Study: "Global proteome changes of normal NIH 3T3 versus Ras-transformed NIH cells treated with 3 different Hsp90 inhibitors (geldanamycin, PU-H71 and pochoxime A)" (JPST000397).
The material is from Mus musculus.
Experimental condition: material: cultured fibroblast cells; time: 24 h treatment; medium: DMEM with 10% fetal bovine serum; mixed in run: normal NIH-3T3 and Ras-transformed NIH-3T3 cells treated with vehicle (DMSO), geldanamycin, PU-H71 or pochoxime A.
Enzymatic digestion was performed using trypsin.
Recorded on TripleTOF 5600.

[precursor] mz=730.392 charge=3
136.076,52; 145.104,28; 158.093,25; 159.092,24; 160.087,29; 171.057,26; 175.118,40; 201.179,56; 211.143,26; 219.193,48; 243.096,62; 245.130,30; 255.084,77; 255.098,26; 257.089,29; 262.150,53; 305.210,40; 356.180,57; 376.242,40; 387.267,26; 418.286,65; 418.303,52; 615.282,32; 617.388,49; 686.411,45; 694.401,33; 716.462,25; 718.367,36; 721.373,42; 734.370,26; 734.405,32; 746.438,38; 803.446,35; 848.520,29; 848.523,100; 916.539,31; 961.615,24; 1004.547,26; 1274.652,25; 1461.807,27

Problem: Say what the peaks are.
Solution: 175.12 is y1 | 376.24 is y4++ | 848.52 is y5 | 961.62 is y6 | 1461.81 is y10 | 243.10 is b2 | 356.18 is b3 | 615.28 is b5 | 158.09 is y1-NH3 | 305.21 is intact tag

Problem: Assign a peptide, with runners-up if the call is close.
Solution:
1. (+42.01)-AELQMLLEEEIPSGK(+304.21)R | very high

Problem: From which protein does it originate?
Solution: Abl interactor 1 (Abi1, Q8CBW3), residues 2 to 17.

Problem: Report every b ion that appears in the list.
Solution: b2, b3 and b5.

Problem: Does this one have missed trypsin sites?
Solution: 1: after K15.